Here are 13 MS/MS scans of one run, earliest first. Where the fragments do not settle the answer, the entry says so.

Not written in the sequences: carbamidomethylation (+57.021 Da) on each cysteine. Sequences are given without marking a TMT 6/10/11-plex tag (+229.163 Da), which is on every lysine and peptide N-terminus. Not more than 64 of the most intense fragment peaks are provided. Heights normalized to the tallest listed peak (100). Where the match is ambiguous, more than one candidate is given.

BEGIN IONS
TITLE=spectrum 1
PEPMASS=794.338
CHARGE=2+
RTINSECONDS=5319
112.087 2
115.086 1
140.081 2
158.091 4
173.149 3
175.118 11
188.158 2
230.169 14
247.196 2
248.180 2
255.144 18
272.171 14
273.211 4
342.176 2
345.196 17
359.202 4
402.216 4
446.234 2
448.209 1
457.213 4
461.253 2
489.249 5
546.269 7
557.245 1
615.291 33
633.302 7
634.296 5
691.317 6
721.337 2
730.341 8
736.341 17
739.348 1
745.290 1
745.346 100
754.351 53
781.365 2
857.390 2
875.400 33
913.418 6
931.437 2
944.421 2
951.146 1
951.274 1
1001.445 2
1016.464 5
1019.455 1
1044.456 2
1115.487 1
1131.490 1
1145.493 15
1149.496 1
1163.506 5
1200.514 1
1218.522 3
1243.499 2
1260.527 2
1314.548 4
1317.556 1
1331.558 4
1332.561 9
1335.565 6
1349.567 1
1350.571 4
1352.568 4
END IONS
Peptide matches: {"DGSGS[Phospho]PSGGMSSPR": "85%", "DGSGSPS[Phospho]GGMSSPR": "10%"}
Same sequence; the site is what is uncertain.
Intensity explained: 65%; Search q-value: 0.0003; Order not shown by the fragments: P6-S7, G9-M10
Peaks accounted for under the best match:
immonium R-NH3	112.087
y1-NH3	158.091
y1	175.118
cleaved tag	230.169
y2-NH3	255.144
y2	272.171
y3-NH3	342.176
b1	345.196
y3	359.202
b2	402.216
y4	446.234
a3	461.253
b3	489.249
b4	546.269
b5-H3PO4	615.291
y6	634.296
y7	691.317
p-H3PO4²⁺	745.346
y9-H2O	857.390
y9	875.400
b9-H3PO4	913.418
y10-H3PO4	944.421
y11-H3PO4	1001.445
b10-H3PO4	1044.456
b11-H3PO4	1131.490
y13-H3PO4	1145.493
b12-H3PO4	1218.522

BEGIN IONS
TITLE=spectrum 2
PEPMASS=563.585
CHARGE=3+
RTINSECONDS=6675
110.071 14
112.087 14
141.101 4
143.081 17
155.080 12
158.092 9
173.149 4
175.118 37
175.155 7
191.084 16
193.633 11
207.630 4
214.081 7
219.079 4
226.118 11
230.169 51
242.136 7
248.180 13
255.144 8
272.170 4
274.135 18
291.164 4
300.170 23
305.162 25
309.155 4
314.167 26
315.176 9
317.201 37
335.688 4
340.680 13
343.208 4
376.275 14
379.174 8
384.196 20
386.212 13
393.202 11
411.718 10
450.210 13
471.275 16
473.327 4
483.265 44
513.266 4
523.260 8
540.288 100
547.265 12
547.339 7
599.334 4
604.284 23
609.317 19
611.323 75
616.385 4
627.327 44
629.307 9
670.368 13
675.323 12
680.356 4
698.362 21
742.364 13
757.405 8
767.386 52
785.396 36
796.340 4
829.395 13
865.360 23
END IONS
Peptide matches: {"SPGS[Phospho]SASMAGPAGM[Oxidation]R": "85%", "SPGSS[Phospho]ASMAGPAGM[Oxidation]R": "15%"}
Same sequence; the site is what is uncertain.
Intensity explained: 61%; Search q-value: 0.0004; Order not shown by the fragments: P2-G3, S4-A6, S7-M8, G13-M14
Peaks accounted for under the best match:
immonium R-NH3	112.087
y1-NH3	158.092
y1	175.118
int AGP	226.118
cleaved tag	230.169
y5-CH4SO²⁺	242.136
y5²⁺	274.135
y3-CH4SO	315.176
b1	317.201
y3	379.174
y4-CH4SO	386.212
y4	450.210
b3	471.275
y5-CH4SO	483.265
y6-CH4SO	540.288
y5	547.265
y6	604.284
y7-CH4SO	611.323
b5-H3PO4	627.327
y7	675.323
b6-H3PO4	698.362
y8-CH4SO	742.364
b7-H3PO4	785.396
b6	796.340
y9-CH4SO	829.395
b7-H2O	865.360

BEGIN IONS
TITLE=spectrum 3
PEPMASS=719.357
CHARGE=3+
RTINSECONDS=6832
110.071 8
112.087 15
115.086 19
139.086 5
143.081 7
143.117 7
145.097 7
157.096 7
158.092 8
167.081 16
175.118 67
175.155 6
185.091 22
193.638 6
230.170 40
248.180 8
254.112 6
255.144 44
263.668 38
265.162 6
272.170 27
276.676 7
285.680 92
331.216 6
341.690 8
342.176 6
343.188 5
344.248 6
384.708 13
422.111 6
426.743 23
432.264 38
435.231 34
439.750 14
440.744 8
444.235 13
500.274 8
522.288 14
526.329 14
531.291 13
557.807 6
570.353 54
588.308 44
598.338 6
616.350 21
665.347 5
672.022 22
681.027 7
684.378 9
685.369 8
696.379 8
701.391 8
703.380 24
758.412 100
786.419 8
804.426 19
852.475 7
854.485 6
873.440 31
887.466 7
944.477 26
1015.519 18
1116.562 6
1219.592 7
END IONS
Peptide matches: {"RTT[Phospho]PSSTTAADGLGATSPR": "90%", "RT[Phospho]TPSSTTAADGLGATSPR": "10%"}
Same sequence; the site is what is uncertain.
Intensity explained: 60%; Order not shown by the fragments: T2-T7, A15-S17
Peaks accounted for under the best match:
immonium R-NH3	112.087
int AA-CO	115.086
int AA	143.081
int PS-CO	157.096
y1-NH3	158.092
int PS-H2O	167.081
y1	175.118
int PS	185.091
b1²⁺	193.638
cleaved tag	230.170
y2-NH3	255.144
y2	272.170
b3-H3PO4²⁺	285.680
y3-NH3	342.176
b8-H3PO4²⁺	522.288
y5	531.291
b9-H3PO4²⁺	557.807
b3-H3PO4	570.353
y6	588.308
y7	701.391
y8	758.412
y9	873.440
y10	944.477
y11	1015.519
y12	1116.562

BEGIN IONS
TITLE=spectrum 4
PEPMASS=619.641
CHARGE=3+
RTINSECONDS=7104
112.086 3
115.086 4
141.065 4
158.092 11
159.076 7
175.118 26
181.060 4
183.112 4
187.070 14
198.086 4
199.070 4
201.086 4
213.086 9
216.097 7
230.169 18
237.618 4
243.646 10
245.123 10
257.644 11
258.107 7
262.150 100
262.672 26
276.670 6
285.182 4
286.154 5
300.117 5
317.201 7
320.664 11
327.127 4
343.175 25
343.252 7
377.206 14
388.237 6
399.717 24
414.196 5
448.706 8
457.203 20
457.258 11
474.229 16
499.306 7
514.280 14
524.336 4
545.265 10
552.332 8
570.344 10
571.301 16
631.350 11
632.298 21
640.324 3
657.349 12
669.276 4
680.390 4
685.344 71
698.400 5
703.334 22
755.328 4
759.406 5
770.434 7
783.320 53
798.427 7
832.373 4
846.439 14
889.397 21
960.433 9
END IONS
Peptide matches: {"LSS[Phospho]AQSQSQSQQLR": "50%", "LS[Phospho]SAQSQSQSQQLR": "35%", "LSSAQS[Phospho]QSQSQQLR": "5%"}
Same sequence; the site is what is uncertain.
Peaks accounted for under the best match:
immonium R-NH3	112.086
y1-NH3	158.092
y1	175.118
cleaved tag	230.169
b1	343.252
b3-H3PO4	499.306
b4-H3PO4	570.344
y5	631.350
b5-H3PO4	698.400
y6	759.406
y7	846.439

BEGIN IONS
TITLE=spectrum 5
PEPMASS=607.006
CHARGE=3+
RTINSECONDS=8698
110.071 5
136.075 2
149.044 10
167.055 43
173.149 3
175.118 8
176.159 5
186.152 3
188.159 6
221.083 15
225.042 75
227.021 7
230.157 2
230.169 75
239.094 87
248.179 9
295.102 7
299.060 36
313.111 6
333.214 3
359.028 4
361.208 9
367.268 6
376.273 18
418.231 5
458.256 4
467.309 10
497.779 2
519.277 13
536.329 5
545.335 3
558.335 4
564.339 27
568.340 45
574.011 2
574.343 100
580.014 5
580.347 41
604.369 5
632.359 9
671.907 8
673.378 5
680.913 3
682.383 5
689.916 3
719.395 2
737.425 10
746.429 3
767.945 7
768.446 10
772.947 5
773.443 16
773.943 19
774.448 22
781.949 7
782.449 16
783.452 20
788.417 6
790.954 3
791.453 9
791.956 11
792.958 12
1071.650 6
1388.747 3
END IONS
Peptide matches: {"MGTLSS[Phospho]AEKK": "90%", "MGTLS[Phospho]SAEKK": "5%"}
Same sequence; the site is what is uncertain.
Intensity explained: 29%; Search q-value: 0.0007; Order not shown by the fragments: A7-E8
Peaks accounted for under the best match:
cleaved tag	230.169
a1	333.214
b1	361.208
y2²⁺	367.268
y1	376.273
b2	418.231
y4²⁺	467.309
b3	519.277
y6-H3PO4²⁺	545.335
p-H3PO4³⁺	574.343
a4	604.369
b4	632.359
b9-H3PO4²⁺	673.378
y9-H3PO4²⁺	680.913
b5	719.395
b6-H3PO4	788.417

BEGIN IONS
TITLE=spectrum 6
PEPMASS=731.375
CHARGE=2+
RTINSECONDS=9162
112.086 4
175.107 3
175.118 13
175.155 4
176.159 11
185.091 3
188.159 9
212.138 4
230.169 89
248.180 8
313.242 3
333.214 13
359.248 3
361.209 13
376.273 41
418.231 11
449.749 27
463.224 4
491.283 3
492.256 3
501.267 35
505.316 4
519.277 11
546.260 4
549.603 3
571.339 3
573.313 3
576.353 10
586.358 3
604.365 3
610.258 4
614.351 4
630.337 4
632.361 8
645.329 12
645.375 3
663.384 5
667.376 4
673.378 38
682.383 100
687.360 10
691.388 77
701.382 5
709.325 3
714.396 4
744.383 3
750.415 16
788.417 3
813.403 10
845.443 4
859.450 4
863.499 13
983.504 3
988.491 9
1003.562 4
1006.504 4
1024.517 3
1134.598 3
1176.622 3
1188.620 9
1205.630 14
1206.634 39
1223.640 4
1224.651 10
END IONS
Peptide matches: {"MGT[Phospho]LSSAEK": "90%", "MGTLS[Phospho]SAEK": "10%"}
Same sequence; the site is what is uncertain.
Intensity explained: 49%; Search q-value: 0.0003; Order not shown by the fragments: none
Peaks accounted for under the best match:
cleaved tag	230.169
a1	333.214
y1-NH3	359.248
b1	361.209
y1	376.273
b2	418.231
b3-H3PO4	501.267
y2	505.316
y3	576.353
b4-H3PO4	614.351
y4-H2O	645.375
y4	663.384
p-H3PO4²⁺	682.383
b5-H3PO4	701.382
y5	750.415
b6-H3PO4	788.417
b7-H3PO4	859.450
y6	863.499
b8-H3PO4	988.491
y8-H3PO4	1003.562

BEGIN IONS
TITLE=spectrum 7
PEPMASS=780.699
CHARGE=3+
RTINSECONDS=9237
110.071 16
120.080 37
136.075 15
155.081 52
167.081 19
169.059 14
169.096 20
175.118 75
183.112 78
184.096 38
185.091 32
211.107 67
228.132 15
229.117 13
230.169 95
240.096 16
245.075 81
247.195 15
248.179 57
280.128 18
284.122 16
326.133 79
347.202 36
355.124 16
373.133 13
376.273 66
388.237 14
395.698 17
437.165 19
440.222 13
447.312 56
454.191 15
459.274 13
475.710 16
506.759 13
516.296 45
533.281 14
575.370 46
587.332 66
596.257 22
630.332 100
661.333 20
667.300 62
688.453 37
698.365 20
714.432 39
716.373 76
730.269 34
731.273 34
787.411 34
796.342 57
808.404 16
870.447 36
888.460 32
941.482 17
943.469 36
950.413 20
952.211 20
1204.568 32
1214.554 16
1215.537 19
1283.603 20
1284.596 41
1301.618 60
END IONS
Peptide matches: {"SAAGAEAT[Phospho]APSSSGQQPWATR": "95%"}
Intensity explained: 38%; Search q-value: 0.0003; Order not shown by the fragments: S1-A2, T8-A9, G14-Q16, A19-T20
Peaks accounted for:
y1	175.118
cleaved tag	230.169
y3	347.202
b2	388.237
b3	459.274
b4	516.296
y4	533.281
b5	587.332
y5	630.332
b6-H2O	698.365
b6	716.373
b7	787.411
b8-H3PO4	870.447
b9-H3PO4	941.482
y8	943.469
b8-H2O	950.413
y11	1204.568
y12-H2O	1283.603
y12-NH3	1284.596
y12	1301.618

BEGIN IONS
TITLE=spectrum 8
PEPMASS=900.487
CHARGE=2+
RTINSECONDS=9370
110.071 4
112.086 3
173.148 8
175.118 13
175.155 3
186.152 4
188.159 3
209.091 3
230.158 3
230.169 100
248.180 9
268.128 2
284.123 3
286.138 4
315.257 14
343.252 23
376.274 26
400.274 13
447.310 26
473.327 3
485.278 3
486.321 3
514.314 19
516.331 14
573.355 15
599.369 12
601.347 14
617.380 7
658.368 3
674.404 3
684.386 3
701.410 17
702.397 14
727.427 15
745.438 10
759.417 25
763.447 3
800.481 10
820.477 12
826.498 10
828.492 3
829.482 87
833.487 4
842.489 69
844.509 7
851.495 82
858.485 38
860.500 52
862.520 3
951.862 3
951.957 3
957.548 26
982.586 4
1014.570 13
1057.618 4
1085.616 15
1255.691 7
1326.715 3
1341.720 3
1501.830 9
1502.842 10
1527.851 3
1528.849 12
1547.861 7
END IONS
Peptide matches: {"LGNSTGVVGATS[Phospho]AK": "98%"}
Intensity explained: 55%; Order not shown by the fragments: T11-S12
Peaks accounted for:
cleaved tag	230.169
a1	315.257
b1	343.252
y1	376.274
b2	400.274
y2	447.310
a3	486.321
b3	514.314
y3-H3PO4	516.331
a4	573.355
b4	601.347
y4-H3PO4	617.380
a5	674.404
b5-H2O	684.386
b5	702.397
y6-H3PO4	745.438
b6	759.417
y7-H3PO4	844.509
p-H3PO4²⁺	851.495
b7	858.485
b8	957.548
b9	1014.570
a10	1057.618
b10	1085.616
b12-H3PO4	1255.691
b13-H3PO4	1326.715

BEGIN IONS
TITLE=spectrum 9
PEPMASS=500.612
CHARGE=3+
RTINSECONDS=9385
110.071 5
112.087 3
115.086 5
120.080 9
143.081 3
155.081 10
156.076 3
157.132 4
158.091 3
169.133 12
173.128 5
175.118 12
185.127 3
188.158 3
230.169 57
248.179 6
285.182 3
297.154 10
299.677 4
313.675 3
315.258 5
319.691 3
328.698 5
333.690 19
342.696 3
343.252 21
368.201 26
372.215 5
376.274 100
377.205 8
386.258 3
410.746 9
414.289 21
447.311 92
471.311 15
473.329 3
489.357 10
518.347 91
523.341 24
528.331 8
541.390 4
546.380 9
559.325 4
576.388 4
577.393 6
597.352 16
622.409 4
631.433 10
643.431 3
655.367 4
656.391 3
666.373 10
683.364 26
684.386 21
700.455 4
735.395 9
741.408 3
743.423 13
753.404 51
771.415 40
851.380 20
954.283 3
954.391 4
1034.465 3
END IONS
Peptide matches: {"LAGGS[Phospho]SSLAAK": "85%", "LAGGSS[Phospho]SLAAK": "10%"}
Same sequence; the site is what is uncertain.
Intensity explained: 59%; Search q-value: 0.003; Order not shown by the fragments: S5-S7
Peaks accounted for under the best match:
int AA-CO	115.086
int AA	143.081
int LA-CO	157.132
int LA	185.127
cleaved tag	230.169
a1	315.258
b1	343.252
y1	376.274
b2	414.289
y2	447.311
b3	471.311
y3	518.347
b4	528.331
b5-H3PO4	597.352
y4	631.433
b6-H3PO4	684.386
y5-H2O	700.455
b7-H3PO4	771.415
b7-H2O	851.380

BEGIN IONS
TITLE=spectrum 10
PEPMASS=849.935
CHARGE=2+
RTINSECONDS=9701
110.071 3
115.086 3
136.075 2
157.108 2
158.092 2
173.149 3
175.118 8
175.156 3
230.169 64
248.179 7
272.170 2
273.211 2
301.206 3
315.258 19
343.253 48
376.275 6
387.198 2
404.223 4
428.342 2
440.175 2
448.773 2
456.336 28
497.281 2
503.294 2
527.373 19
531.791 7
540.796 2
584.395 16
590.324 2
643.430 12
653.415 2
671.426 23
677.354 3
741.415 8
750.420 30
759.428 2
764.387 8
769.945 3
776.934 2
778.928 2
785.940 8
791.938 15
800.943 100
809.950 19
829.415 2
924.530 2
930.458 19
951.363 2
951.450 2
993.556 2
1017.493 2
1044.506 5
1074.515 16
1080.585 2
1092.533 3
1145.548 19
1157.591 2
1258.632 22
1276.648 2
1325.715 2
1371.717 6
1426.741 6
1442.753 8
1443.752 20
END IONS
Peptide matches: {"LLAGSPS[Phospho]SSSVAGRT": "95%"}
Intensity explained: 68%; Order not shown by the fragments: P6-S7, A12-T15
Peaks accounted for:
cleaved tag	230.169
a1	315.258
b1	343.253
y4-NH3	387.198
y4	404.223
a2	428.342
b2	456.336
y5	503.294
b3	527.373
b4	584.395
y6	590.324
a5	643.430
b5-H2O	653.415
b5	671.426
y7	677.354
b14-H3PO4²⁺	741.415
y8	764.387
p-H3PO4²⁺	800.943
b8-H3PO4	924.530
y10-H3PO4	930.458
y11-H3PO4	1017.493
y12-H3PO4	1074.515
y13-H3PO4	1145.548
y14-H3PO4	1258.632
b13-H3PO4	1325.715

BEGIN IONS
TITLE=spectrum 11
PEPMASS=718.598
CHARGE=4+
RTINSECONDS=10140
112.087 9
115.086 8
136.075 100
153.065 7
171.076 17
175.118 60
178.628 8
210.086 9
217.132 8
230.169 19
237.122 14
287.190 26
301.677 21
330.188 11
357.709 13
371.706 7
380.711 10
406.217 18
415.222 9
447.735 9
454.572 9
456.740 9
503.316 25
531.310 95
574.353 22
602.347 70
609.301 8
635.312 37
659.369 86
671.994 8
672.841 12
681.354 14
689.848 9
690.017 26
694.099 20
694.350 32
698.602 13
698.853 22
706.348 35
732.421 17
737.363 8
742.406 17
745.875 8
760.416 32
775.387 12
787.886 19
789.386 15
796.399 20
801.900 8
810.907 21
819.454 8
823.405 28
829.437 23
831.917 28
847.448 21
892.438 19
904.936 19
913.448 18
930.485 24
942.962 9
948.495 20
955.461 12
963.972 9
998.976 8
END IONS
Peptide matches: {"GPFAGTSTYATEYRPRT[Phospho]APAYER": "99%"}
Intensity explained: 67%; Order not shown by the fragments: P2-F3, Y9-T17, P19-E22
Peaks accounted for:
immonium R-NH3	112.087
immonium Y	136.075
y1	175.118
cleaved tag	230.169
b1	287.190
a3	503.316
b3	531.310
a4	574.353
b4	602.347
y5	635.312
b5	659.369
y11-H3PO4²⁺	681.354
p-H3PO4⁴⁺	694.099
p-H3PO4⁴⁺ 13C	694.350
y6	706.348
a6	732.421
b6-H2O	742.406
y12-H3PO4²⁺	745.875
b6	760.416
y7-H3PO4	789.386
y13-H3PO4²⁺	796.399
a7	819.454
b7-H2O	829.437
y14-H3PO4²⁺	831.917
b7	847.448
y15-H3PO4²⁺	913.448
b8-H2O	930.485
b8	948.495
y16-H3PO4²⁺	963.972

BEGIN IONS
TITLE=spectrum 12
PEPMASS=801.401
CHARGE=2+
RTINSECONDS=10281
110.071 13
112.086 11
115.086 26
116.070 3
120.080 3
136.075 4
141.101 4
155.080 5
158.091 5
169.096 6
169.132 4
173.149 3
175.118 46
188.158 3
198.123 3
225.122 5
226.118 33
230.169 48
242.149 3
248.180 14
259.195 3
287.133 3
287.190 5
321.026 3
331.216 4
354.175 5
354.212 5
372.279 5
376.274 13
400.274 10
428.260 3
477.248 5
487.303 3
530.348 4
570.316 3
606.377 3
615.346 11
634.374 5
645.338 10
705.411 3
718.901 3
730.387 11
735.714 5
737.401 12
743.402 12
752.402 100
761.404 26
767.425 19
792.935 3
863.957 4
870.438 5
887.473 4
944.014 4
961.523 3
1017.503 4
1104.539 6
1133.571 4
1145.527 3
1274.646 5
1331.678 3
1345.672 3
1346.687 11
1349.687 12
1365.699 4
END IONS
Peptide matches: {"GLSFAS[Phospho]NTSGPVR": "90%", "GLSFASNTS[Phospho]GPVR": "5%"}
Same sequence; the site is what is uncertain.
Intensity explained: 47%; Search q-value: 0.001; Order not shown by the fragments: N7-S9, G10-V12
Peaks accounted for under the best match:
immonium R-NH3	112.086
immonium F	120.080
y1-NH3	158.091
y1	175.118
cleaved tag	230.169
a1	259.195
b1	287.190
y3-NH3	354.212
a2	372.279
b2	400.274
y4	428.260
b3	487.303
a4	606.377
b4	634.374
b5	705.411
y7	730.387
p-H3PO4²⁺	752.402
y9-H3PO4	870.438
y10-H3PO4	1017.503
y11-H3PO4	1104.539
b10-H3PO4	1133.571

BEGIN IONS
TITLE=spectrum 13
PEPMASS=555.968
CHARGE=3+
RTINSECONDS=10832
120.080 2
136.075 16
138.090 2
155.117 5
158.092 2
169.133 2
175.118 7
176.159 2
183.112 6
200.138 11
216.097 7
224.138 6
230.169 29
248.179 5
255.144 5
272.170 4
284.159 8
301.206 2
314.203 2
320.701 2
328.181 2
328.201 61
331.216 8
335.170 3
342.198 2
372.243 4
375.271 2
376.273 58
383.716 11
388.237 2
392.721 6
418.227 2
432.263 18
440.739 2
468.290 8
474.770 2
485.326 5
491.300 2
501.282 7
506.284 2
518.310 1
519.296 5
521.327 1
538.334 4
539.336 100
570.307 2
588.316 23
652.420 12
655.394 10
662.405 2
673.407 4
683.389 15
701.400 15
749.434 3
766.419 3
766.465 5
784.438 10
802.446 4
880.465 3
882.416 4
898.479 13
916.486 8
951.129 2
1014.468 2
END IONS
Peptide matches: {"TTSS[Phospho]LTNIYK": "95%"}
Intensity explained: 57%; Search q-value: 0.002; Order not shown by the fragments: S4-T6
Peaks accounted for:
immonium Y	136.075
int TN	216.097
cleaved tag	230.169
b1	331.216
y1	376.273
b2	432.263
a3	491.300
b3-H2O	501.282
b3	519.296
y2-H2O	521.327
y2	539.336
b4-H3PO4	588.316
y3	652.420
b5-H3PO4	701.400
y4-NH3	749.434
y4	766.465
b6-H3PO4	802.446
b6-H2O	882.416
b7-H3PO4	916.486
b7	1014.468

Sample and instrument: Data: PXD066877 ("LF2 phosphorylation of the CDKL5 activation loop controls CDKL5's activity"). The sample derives from Chlamydomonas reinhardtii. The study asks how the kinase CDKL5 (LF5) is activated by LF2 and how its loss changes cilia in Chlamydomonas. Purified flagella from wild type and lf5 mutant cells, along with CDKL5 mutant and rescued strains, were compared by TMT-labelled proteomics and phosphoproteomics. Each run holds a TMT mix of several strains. Experimental condition: method: TMT 6-plex, Q Exactive Plus. Digestion protease: trypsin. Peptide fragmentation: HCD.